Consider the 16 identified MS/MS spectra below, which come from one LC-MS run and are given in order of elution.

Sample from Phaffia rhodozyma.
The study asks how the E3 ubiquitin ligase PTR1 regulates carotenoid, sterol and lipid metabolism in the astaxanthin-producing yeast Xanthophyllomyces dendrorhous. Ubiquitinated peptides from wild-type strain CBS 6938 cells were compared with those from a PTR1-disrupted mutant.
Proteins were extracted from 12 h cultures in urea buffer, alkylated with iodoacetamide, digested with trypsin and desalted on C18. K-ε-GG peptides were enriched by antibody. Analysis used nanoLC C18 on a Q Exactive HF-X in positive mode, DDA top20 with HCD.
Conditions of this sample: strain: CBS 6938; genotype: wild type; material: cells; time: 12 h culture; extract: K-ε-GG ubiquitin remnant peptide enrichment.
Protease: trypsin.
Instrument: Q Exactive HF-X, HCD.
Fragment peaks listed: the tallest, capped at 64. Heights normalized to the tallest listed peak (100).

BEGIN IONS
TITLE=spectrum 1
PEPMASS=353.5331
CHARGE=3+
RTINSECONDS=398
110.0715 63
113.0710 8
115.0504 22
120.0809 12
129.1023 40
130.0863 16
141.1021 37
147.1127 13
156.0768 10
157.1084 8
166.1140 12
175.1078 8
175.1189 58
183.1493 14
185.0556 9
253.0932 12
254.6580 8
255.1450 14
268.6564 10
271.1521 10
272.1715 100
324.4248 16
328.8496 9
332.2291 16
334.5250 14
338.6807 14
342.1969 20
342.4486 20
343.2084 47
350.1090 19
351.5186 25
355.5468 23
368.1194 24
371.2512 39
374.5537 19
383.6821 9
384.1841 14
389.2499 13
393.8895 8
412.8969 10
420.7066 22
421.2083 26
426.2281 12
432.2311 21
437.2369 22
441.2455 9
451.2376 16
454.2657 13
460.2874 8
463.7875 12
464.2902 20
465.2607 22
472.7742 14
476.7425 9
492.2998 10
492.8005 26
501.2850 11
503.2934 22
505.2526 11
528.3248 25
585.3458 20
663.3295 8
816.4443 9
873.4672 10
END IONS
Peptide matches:
1) KPLDSEK(+114.04)K (prob. 0.90)
Calculated monoisotopic mass: 1057.5768 Da | From protein: Sterol 24-C-methyltransferase (A0A0F7SW91)
Peaks accounted for:
- 129.1023: y1-H2O
- 130.0863: y1-NH3
- 147.1127: y1
- 271.1521: b5^2
- 389.2499: y2
- 437.2369: b4-NH3
- 454.2657: b4

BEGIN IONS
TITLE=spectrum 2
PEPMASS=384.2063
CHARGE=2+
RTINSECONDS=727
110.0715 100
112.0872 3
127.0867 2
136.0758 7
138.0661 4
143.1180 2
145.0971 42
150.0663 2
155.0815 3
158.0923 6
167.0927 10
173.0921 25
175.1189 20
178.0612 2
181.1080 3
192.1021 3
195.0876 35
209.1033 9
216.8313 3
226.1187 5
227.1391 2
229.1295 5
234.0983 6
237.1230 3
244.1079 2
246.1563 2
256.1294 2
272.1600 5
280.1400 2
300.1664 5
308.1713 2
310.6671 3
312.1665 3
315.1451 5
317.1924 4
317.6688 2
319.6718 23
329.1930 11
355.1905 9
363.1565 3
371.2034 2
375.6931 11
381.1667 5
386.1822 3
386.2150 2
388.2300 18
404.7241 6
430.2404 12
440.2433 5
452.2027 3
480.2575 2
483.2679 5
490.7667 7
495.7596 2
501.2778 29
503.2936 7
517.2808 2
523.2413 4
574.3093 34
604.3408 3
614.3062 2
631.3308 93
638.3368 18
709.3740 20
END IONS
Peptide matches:
1) YTSVAAR (prob. 0.90)
Calculated monoisotopic mass: 766.3974 Da | From protein: Mitochondrial atp epsilon chain (A0A0F7SV07)
Peaks accounted for:
- 112.0872: immonium R-NH3
- 136.0758: immonium Y
- 158.0923: y1-NH3
- 175.1189: y1
- 229.1295: y2-NH3
- 237.1230: a2
- 246.1563: y2
- 300.1664: y3-NH3
- 317.1924: y3
- 375.6931: precursor-NH3^2
- 503.2936: y5
- 604.3408: y6

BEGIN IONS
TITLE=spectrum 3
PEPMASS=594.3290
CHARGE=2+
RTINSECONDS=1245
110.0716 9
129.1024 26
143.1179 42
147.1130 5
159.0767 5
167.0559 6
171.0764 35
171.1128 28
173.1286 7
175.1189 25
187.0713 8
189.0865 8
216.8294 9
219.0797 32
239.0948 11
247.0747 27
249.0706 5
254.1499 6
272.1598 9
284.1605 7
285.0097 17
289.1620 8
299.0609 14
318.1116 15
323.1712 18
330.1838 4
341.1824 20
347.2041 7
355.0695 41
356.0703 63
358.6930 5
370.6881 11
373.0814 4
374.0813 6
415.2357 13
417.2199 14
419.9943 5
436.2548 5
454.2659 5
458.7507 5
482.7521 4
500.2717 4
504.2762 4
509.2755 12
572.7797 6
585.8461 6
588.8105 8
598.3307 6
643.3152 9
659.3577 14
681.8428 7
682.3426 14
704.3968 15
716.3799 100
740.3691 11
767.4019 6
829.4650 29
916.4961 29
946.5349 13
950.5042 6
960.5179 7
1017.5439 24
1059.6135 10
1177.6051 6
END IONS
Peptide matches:
1) GLTSIGK(+114.04)QNR (prob. 0.99)
Calculated monoisotopic mass: 1186.6418 Da | From protein: Ribosomal protein L15 (A0A0F7SEZ5)
Peaks accounted for:
- 143.1179: a2
- 171.0764: TS-H2O internal
- 171.1128: b2
- 175.1189: y1
- 189.0865: TS internal
- 254.1499: b3-H2O
- 272.1598: b3
- 289.1620: y2
- 341.1824: b4-H2O
- 358.6930: y5^2
- 415.2357: y6^2
- 417.2199: y3
- 454.2659: b5-H2O
- 458.7507: y7^2
- 500.2717: y8-H2O^2
- 509.2755: y8^2
- 659.3577: y4
- 716.3799: y5
- 829.4650: y6
- 916.4961: y7
- 1017.5439: y8

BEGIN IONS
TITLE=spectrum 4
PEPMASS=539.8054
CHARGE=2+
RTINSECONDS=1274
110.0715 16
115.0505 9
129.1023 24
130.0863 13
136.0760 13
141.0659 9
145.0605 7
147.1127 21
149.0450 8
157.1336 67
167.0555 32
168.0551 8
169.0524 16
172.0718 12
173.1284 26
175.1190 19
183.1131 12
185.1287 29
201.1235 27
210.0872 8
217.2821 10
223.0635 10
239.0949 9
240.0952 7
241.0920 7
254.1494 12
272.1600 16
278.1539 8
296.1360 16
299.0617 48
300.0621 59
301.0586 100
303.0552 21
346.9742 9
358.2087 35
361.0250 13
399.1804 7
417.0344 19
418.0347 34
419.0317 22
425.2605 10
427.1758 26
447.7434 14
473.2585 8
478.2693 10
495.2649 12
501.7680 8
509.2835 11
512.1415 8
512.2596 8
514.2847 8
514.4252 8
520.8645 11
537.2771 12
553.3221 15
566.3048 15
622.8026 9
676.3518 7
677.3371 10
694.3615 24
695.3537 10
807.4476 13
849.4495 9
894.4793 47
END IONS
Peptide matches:
1) ALSIQAHPNK (prob. 0.99)
Calculated monoisotopic mass: 1077.5931 Da | From protein: Mannose-6-phosphate isomerase (A0A0F7SFH5)
Peaks accounted for:
- 110.0715: immonium H
- 129.1023: y1-H2O
- 130.0863: y1-NH3
- 147.1127: y1
- 157.1336: a2
- 185.1287: b2
- 254.1494: b3-H2O
- 272.1600: b3
- 358.2087: y3
- 447.7434: y8^2
- 495.2649: y4
- 566.3048: y5
- 677.3371: y6-NH3
- 694.3615: y6
- 807.4476: y7
- 894.4793: y8

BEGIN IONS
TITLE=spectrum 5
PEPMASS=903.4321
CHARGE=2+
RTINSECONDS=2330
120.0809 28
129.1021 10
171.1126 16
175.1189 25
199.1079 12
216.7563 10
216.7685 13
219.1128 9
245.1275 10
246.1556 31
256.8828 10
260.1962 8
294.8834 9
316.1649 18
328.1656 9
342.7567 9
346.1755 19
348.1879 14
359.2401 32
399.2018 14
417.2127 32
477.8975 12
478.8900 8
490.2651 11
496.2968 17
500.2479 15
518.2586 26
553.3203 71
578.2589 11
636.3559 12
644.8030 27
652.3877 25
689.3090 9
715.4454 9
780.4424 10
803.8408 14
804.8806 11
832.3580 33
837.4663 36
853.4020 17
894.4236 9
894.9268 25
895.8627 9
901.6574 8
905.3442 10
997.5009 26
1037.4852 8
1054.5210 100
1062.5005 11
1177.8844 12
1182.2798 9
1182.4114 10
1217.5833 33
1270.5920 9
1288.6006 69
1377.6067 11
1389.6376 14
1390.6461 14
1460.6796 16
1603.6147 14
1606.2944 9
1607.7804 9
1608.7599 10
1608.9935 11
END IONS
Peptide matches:
1) TPFATPESHSDTSSTIK (prob. 0.90)
Calculated monoisotopic mass: 1804.8479 Da | From protein: Uncharacterized protein (A0A0F7SIQ2)
Peaks accounted for:
- 120.0809: immonium F
- 129.1021: y1-H2O
- 171.1126: a2
- 199.1079: b2
- 260.1962: y2
- 316.1649: PFA internal
- 328.1656: b3-H2O
- 346.1755: b3
- 399.2018: b4-H2O
- 417.2127: b4
- 490.2651: a5
- 500.2479: b5-H2O
- 518.2586: b5
- 636.3559: y6
- 644.8030: y12^2
- 894.4236: precursor-H2O^2
- 894.9268: precursor-NH3^2
- 1062.5005: y10
- 1270.5920: y12-H2O
- 1288.6006: y12
- 1389.6376: y13
- 1390.6461: y13 iso1
- 1460.6796: y14

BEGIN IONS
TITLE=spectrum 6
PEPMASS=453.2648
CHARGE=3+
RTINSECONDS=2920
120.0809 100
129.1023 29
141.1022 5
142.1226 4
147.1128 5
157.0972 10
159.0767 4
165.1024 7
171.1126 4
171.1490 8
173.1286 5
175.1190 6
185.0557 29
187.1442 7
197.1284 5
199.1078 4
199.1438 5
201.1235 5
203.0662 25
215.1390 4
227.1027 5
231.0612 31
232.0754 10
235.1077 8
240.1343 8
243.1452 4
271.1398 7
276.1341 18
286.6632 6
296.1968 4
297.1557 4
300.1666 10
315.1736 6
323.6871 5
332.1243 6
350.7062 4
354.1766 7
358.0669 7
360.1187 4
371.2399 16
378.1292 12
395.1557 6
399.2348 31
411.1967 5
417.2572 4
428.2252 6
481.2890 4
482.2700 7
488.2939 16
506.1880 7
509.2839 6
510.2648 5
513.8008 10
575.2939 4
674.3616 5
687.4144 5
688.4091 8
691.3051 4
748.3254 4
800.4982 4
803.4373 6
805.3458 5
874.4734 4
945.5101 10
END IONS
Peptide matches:
1) LTVVAADSLAK(+114.04)R (prob. 0.90)
Calculated monoisotopic mass: 1356.7725 Da | From protein: E3 ubiquitin-protein ligase (A0A0F7SQ62)
Peaks accounted for:
- 175.1190: y1
- 187.1442: a2
- 197.1284: b2-H2O
- 215.1390: b2
- 296.1968: b3-H2O
- 417.2572: y2
- 488.2939: y3
- 688.4091: y5
- 803.4373: y6
- 874.4734: y7
- 945.5101: y8

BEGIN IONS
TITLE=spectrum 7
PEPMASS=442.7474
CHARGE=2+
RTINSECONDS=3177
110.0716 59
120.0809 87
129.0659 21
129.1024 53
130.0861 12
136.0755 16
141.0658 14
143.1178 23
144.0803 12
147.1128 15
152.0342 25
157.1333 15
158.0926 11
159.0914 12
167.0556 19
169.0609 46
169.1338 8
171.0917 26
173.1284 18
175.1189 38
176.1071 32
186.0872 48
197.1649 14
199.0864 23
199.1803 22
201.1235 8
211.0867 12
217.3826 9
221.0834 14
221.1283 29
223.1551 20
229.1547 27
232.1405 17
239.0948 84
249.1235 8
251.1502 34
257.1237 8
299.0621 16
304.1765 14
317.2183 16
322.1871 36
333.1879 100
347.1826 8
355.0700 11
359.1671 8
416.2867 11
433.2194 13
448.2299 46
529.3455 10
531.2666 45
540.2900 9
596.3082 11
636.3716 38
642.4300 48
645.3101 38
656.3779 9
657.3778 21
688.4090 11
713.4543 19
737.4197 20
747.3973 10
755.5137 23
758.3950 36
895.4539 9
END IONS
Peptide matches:
1) FTGYVGLK (prob. 0.98)
Calculated monoisotopic mass: 883.4804 Da | From protein: ubiquitinyl hydrolase 1 (A0A0F7SHM3)
Peaks accounted for:
- 120.0809: immonium F
- 129.1024: y1-H2O
- 130.0861: y1-NH3
- 136.0755: immonium Y
- 147.1128: y1
- 221.1283: a2
- 249.1235: b2
- 317.2183: y3
- 416.2867: y4
- 636.3716: y6
- 737.4197: y7

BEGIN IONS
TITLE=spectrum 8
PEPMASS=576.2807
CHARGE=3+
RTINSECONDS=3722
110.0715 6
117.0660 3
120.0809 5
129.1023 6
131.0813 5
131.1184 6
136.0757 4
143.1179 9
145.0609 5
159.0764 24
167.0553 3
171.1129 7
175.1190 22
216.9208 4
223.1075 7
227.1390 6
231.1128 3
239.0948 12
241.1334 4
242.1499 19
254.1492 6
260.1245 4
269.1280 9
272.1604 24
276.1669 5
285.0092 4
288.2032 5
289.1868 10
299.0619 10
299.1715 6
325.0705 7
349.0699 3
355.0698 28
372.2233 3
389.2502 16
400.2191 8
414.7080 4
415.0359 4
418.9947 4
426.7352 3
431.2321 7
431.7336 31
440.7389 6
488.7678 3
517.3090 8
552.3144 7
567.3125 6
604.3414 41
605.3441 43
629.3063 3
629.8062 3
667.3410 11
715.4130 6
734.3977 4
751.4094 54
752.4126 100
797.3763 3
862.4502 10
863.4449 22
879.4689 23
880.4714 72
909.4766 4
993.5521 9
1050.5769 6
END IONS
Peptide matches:
1) SGDEQTSLK(+114.04)DYITR (prob. 0.90)
Calculated monoisotopic mass: 1725.8170 Da | From protein: Heat shock protein 90 (A0A0F7SUB3)
Peaks accounted for:
- 117.0660: a2
- 136.0757: immonium Y
- 145.0609: b2
- 175.1190: y1
- 276.1669: y2
- 372.2233: y3-NH3
- 389.2502: y3
- 552.3144: y4
- 667.3410: y5
- 909.4766: y6
Probably co-isolated: TGLQFSQTLR, 2+, precursor 575.81. Ions: b2 159.0764, b3 272.1604, y2 288.2032, b4 400.2191, y4 517.3090, y5 604.3414, y6 751.4094, y7 879.4689

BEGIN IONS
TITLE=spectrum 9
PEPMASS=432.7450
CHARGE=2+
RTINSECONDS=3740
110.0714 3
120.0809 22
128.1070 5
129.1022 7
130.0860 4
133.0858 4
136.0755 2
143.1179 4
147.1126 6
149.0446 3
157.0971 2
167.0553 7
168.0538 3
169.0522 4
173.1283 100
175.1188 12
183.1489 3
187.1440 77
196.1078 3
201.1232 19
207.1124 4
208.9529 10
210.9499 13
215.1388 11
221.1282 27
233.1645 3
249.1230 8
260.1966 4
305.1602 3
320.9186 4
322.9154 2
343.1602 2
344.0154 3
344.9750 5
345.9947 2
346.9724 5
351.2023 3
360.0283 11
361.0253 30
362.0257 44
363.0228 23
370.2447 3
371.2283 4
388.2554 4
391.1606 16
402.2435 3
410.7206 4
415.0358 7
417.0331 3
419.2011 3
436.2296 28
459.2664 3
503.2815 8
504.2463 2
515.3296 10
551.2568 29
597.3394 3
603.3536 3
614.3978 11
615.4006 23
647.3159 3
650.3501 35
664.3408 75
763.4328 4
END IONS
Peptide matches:
1) TLFDQIK (prob. 0.99)
Calculated monoisotopic mass: 863.4753 Da | From protein: 5'-3' exoribonuclease 1 (A0A0F7SRN3)
Peaks accounted for:
- 120.0809: immonium F
- 129.1022: y1-H2O
- 130.0860: y1-NH3
- 147.1126: y1
- 187.1440: a2
- 215.1388: b2
- 260.1966: y2
- 370.2447: y3-H2O
- 371.2283: y3-NH3
- 388.2554: y3
- 391.1606: FDQ internal
- 503.2815: y4
- 504.2463: LFDQ internal
- 650.3501: y5
- 763.4328: y6

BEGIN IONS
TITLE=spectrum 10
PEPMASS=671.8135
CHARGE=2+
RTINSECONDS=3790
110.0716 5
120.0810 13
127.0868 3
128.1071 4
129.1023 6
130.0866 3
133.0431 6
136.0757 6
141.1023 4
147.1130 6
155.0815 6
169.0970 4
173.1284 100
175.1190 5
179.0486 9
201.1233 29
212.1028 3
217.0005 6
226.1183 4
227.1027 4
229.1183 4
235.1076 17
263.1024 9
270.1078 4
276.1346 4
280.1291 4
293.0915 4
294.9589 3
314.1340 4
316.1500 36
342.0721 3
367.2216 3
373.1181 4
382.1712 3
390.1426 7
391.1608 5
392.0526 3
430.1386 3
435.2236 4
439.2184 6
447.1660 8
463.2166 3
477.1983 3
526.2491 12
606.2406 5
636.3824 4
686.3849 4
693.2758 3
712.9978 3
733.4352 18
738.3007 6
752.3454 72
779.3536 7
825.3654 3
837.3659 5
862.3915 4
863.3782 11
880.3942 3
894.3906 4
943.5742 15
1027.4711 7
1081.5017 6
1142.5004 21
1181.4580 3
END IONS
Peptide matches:
1) SIDFQPESYEK (prob. 0.99)
Calculated monoisotopic mass: 1341.6089 Da | From protein: protein disulfide-isomerase (A0A0F7SW28)
Peaks accounted for:
- 120.0810: immonium F
- 129.1023: y1-H2O
- 130.0866: y1-NH3
- 136.0757: immonium Y
- 147.1130: y1
- 173.1284: a2
- 201.1233: b2
- 226.1183: QP internal
- 227.1027: PE internal
- 229.1183: ID internal
- 235.1076: DF-CO internal
- 263.1024: DF internal
- 276.1346: FQ internal
- 314.1340: PES internal
- 316.1500: b3
- 391.1608: DFQ internal
- 435.2236: a4
- 439.2184: y3
- 463.2166: b4
- 477.1983: PESY internal
- 526.2491: y4
- 606.2406: PESYE internal
- 752.3454: y6
- 862.3915: y7-H2O
- 863.3782: y7-NH3
- 1027.4711: y8
- 1142.5004: y9

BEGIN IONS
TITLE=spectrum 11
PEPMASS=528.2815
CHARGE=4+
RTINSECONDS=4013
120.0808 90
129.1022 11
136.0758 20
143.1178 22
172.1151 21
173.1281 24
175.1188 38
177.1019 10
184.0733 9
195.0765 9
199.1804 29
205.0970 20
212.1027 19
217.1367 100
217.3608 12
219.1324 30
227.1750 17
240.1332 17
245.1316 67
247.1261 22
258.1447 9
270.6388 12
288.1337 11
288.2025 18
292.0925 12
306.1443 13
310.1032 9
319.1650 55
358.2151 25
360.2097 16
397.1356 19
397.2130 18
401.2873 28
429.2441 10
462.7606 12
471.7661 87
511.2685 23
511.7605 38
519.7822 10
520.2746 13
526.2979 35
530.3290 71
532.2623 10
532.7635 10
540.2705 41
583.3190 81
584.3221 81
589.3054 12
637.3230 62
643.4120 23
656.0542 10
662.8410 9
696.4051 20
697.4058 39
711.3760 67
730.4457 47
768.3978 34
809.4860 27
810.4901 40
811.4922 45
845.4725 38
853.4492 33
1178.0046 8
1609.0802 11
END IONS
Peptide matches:
1) FGTVGLNPTRPAYVPPHMR (prob. 0.99)
Calculated monoisotopic mass: 2109.0942 Da | From protein: RNA helicase (A0A0F7SFG0)
Peaks accounted for:
- 120.0808: immonium F
- 136.0758: immonium Y
- 175.1188: y1
- 177.1019: a2
- 205.0970: b2
- 240.1332: GTV-H2O internal
- 258.1447: GTV internal
- 270.6388: y4^2
- 288.1337: b3-H2O
- 306.1443: b3
- 319.1650: y5^2
- 540.2705: y4
- 637.3230: y5
- 711.3760: y12^2
- 768.3978: y13^2
- 853.4492: y15^2
Probably co-isolated: MILIGPPGAGK, 2+, precursor 527.31. Ions: b2 245.1316, b3 358.2151, y5 429.2441, y6 526.2979, y7 583.3190, y8 696.4051, y9 809.4860

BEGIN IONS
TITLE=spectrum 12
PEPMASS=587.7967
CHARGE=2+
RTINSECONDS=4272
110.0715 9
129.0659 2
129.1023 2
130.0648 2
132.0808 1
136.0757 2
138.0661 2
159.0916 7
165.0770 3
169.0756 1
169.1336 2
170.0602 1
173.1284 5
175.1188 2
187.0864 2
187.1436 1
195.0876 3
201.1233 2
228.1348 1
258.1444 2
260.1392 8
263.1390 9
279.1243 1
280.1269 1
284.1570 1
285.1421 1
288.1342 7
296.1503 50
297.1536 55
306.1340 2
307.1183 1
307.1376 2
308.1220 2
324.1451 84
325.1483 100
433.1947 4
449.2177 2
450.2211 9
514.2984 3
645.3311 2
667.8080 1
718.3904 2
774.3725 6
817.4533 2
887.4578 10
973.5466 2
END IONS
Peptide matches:
1) TWLENIQDR (prob. 0.90)
Calculated monoisotopic mass: 1173.5778 Da | From protein: RNA helicase (A0A0F7SPE9)
Peaks accounted for:
- 159.0916: immonium W
- 175.1188: y1
- 260.1392: a2
- 288.1342: b2
- 645.3311: y5
- 774.3725: y6
- 887.4578: y7

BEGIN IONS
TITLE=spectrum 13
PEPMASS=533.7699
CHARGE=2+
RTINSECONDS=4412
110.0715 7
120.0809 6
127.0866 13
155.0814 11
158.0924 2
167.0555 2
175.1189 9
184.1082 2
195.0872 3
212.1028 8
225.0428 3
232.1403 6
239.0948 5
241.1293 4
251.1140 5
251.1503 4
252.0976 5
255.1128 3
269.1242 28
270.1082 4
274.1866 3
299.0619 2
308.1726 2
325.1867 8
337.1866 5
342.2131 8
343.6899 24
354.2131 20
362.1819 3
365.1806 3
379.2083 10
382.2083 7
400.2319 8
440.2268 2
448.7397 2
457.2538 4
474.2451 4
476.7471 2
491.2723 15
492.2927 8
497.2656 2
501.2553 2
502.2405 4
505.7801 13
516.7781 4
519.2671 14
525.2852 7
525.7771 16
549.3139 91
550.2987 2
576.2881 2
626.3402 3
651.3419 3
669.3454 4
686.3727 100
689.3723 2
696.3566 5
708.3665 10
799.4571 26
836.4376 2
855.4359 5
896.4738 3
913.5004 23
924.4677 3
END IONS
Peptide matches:
1) NPFGTFEVR (prob. 0.90)
Calculated monoisotopic mass: 1065.5243 Da | From protein: 1,4-alpha-glucan-branching enzyme (A0A0F7SMD3)
Peaks accounted for:
- 120.0809: immonium F
- 158.0924: y1-NH3
- 175.1189: y1
- 184.1082: a2
- 212.1028: b2
- 274.1866: y2
- 476.7471: y8^2
- 550.2987: y4
- 651.3419: y5
- 708.3665: y6
- 855.4359: y7

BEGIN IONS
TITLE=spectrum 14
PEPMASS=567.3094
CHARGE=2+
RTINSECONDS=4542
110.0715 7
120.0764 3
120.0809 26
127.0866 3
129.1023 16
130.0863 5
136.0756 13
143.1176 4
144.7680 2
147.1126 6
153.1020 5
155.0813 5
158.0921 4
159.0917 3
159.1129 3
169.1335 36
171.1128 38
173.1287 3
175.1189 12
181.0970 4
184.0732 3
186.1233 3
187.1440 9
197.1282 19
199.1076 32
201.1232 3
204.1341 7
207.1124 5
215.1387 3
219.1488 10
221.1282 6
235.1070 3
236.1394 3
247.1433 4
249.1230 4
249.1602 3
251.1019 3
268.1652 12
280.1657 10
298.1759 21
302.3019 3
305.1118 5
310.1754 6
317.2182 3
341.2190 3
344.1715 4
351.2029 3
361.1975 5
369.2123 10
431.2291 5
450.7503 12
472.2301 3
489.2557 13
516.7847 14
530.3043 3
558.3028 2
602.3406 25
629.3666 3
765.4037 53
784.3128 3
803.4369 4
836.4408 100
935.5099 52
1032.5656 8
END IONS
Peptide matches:
1) TPVAYIQWR (prob. 0.99)
Calculated monoisotopic mass: 1132.6029 Da | From protein: Mrna export factor elf1 (A0A0F7SXJ0)
Peaks accounted for:
- 136.0756: immonium Y
- 158.0921: y1-NH3
- 159.0917: immonium W
- 169.1335: PV-CO internal
- 171.1128: a2
- 175.1189: y1
- 181.0970: b2-H2O
- 197.1282: PV internal
- 199.1076: b2
- 207.1124: AY-CO internal
- 235.1070: AY internal
- 268.1652: PVA internal
- 280.1657: b3-H2O
- 298.1759: b3
- 341.2190: a4
- 344.1715: y2-NH3
- 351.2029: b4-H2O
- 361.1975: y2
- 369.2123: b4
- 431.2291: PVAY internal
- 472.2301: y3-NH3
- 489.2557: y3
- 516.7847: y8^2
- 558.3028: precursor-H2O^2
- 602.3406: y4
- 765.4037: y5
- 836.4408: y6
- 935.5099: y7
- 1032.5656: y8

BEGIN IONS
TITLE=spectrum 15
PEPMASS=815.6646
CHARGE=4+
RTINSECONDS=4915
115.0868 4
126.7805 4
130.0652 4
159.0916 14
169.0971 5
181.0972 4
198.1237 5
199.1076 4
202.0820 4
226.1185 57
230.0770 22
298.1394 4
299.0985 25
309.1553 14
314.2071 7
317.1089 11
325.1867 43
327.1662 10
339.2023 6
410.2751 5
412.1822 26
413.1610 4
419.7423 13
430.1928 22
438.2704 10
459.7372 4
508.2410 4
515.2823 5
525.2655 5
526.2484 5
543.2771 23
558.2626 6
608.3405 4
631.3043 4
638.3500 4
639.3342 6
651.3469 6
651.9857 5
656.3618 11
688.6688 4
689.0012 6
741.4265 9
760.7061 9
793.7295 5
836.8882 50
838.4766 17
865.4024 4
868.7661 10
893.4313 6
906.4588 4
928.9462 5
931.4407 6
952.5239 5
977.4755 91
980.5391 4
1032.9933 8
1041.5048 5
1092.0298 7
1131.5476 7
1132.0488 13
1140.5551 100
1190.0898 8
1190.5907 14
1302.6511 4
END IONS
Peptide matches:
1) NDSLILPQVPTQPAIPSAK(+114.04)EDEENRMPR (prob. 0.99)
Calculated monoisotopic mass: 3258.6303 Da | From protein: Predicted transporter (Major facilitator superfamily) (A0A0F7SP39)
Peaks accounted for:
- 169.0971: PA internal
- 181.0972: PT-H2O internal
- 198.1237: PQ-CO internal
- 199.1076: PT internal
- 202.0820: a2
- 226.1185: PQ internal
- 230.0770: b2
- 299.0985: b3-H2O
- 309.1553: PTQ-H2O internal
- 314.2071: SLI internal
- 317.1089: b3
- 325.1867: PQV internal
- 327.1662: PTQ internal
- 339.2023: LPQ internal
- 412.1822: b4-H2O
- 430.1928: b4
- 438.2704: LPQV internal
- 515.2823: a5
- 525.2655: b5-H2O
- 526.2484: b5-NH3
- 543.2771: b5
- 558.2626: y13^3
- 608.3405: PTQPAI internal
- 638.3500: b6-H2O
- 639.3342: b6-NH3
- 651.3469: PQVPTQ internal
- 651.9857: y16^3
- 656.3618: b6
- 760.7061: y19^3
- 793.7295: y20^3
- 836.8882: y13^2
- 868.7661: y22^3
- 893.4313: y14^2
- 906.4588: y23^3
- 928.9462: y15^2
- 931.4407: y7
- 977.4755: y16^2
- 980.5391: b9
- 1032.9933: y17-NH3^2
- 1041.5048: y17^2
- 1092.0298: y18^2
- 1131.5476: y19-H2O^2
- 1132.0488: y19-NH3^2
- 1140.5551: y19^2
- 1190.0898: y20^2
- 1190.5907: y20^2 iso1
- 1302.6511: y22^2

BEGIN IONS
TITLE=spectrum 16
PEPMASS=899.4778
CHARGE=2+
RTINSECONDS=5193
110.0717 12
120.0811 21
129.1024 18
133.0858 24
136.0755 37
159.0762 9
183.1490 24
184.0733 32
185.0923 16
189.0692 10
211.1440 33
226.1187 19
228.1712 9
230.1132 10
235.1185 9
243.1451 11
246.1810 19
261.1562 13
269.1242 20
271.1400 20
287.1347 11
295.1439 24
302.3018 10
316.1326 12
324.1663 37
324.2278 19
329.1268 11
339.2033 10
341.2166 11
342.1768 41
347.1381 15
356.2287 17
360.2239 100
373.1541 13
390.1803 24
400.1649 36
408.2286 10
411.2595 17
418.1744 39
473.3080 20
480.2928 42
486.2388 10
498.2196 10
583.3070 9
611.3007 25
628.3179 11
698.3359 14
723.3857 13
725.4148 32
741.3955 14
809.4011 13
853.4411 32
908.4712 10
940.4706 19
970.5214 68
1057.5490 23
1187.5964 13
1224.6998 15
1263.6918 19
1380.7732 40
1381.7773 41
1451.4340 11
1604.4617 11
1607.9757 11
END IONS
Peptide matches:
1) TGMGAPLLSPGEDVLK(+114.04)V (prob. 0.99)
Calculated monoisotopic mass: 1796.9342 Da | From protein: Phosphatidic acid-preferring phospholipase A1, contains DDHD domain (A0A0F7SVG3)
Peaks accounted for:
- 159.0762: b2
- 226.1187: GAP internal
- 324.2278: PLL internal
- 329.1268: b4-H2O
- 339.2033: GAPL internal
- 347.1381: b4
- 360.2239: y2
- 390.1803: a5
- 400.1649: b5-H2O
- 411.2595: PLLS internal
- 418.1744: b5
- 473.3080: y3
- 498.2196: PGEDV internal
- 611.3007: PGEDVL internal
- 628.3179: b7
- 723.3857: b8-H2O
- 741.3955: b8
- 970.5214: y8
- 1057.5490: y9
- 1380.7732: y12
- 1381.7773: y12 iso1